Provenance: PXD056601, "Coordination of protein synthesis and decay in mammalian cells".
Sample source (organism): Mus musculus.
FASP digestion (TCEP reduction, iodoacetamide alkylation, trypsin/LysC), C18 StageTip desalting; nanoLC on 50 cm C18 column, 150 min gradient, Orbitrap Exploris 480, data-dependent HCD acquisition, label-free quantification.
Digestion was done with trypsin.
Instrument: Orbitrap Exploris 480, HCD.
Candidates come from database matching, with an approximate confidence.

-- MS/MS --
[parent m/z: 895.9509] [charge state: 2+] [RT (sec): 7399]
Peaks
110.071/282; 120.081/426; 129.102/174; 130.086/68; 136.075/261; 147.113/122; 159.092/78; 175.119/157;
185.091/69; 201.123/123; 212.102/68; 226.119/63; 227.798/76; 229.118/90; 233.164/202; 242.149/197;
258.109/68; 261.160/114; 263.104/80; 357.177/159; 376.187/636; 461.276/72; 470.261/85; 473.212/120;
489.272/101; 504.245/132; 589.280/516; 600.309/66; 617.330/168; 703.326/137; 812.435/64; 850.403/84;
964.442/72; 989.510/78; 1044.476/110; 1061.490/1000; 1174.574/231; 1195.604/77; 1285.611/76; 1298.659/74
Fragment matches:
- 147.11: y1 +K
- 589.28: y5
- 703.33: y6 +N
- 964.44: y8 +NF
- 1061.49: y9 +P
- 1174.57: y10 +L
- 261.16: b2 +IF
- 376.19: b3 +D
- 489.27: b4 +L
- 617.33: b5 +Q
- 129.10: y1-H2O
- 130.09: y1-NH3
- 1285.61: y11-NH3
- 600.31: b5-NH3
- 233.16: a2
- 461.28: a4
- 185.09: internal PS
- 201.12: internal DL-CO
- 212.10: internal PN
- 229.12: internal DL
- 242.15: internal LQ
- 263.10: internal FD
- 357.18: internal DLQ
- 470.26: internal DLQL
- 473.21: internal PNFN
- 504.25: internal FDLQ
- 120.08: Imm-F
Candidates, best first:
- IFDLQLPNFNPSEEK 0.99
Modifications: none
Precursor error: -0.8 ppm
Bonds covered: 9 of 14
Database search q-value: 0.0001
From protein: Prostacyclin synthase (Ptgis, O35074)
Protein positions: 108-122
Organism: Mus musculus